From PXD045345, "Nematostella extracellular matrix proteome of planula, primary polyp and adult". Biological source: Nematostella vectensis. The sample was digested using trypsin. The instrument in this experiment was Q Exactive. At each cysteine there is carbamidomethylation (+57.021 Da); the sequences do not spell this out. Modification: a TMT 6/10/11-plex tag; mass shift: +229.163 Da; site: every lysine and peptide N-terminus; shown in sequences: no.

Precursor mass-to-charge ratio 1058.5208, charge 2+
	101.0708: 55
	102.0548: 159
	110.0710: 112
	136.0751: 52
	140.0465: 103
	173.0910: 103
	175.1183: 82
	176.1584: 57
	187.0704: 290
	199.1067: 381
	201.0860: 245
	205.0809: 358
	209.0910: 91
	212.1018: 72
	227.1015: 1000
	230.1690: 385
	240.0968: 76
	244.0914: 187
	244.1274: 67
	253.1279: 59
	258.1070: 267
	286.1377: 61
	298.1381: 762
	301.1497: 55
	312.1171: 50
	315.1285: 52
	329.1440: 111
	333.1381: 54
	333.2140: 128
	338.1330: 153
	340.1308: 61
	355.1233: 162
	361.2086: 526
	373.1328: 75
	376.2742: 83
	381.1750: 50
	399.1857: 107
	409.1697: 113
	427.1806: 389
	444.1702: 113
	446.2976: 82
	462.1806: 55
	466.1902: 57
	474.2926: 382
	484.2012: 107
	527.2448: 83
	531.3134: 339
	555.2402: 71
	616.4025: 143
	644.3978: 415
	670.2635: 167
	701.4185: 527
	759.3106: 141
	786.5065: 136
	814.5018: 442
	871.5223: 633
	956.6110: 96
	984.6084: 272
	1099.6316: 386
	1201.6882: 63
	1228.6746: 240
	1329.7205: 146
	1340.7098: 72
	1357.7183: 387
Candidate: MIGLGLGIDEEPEAEGADA - 0.99
Molecular formula: C87[13C]4H147N20[15N]O34S
Calculated mass: 2115.0245 Da
Matched intensity: 84%
Bond coverage: 14 of 18
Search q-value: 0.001
Protein's organism: Nematostella vectensis
Observed mass: 2115.027 Da
Cleavage: one end was not made by the enzyme
Order taken from the database: P12-A14, G16-A17, D18-A19
Fragment assignments: y2 205.0809 | y4 333.1381 | y5 462.1806 | y8 759.3106 | b1 361.2086 | b2 474.2926 | b3 531.3134 | b4 644.3978 | b5 701.4185 | b6 814.5018 | b7 871.5223 | b8 984.6084 | b9 1099.6316 | b10 1228.6746 | b11 1357.7183 | y2-H2O 187.0704 | y3-H2O 258.1070 | y4-H2O 315.1285 | y5-H2O 444.1702 | a1 333.2140 | a2 446.2976 | a4 616.4025 | a6 786.5065 | a8 956.6110 | a11 1329.7205 | internal EA-CO 173.0910 | internal EP-CO 199.1067 | internal EA 201.0860 | internal EP-H2O 209.0910 | internal EP 227.1015 | internal GAD 244.0914 | internal GID 286.1377 | internal PEA 298.1381 | internal AEGA 329.1440 | internal EGAD 373.1328 | internal EPEA 427.1806 | internal PEAEG 484.2012 | internal PEAEGA 555.2402 | immonium E 102.0548 | cleaved tag 230.1690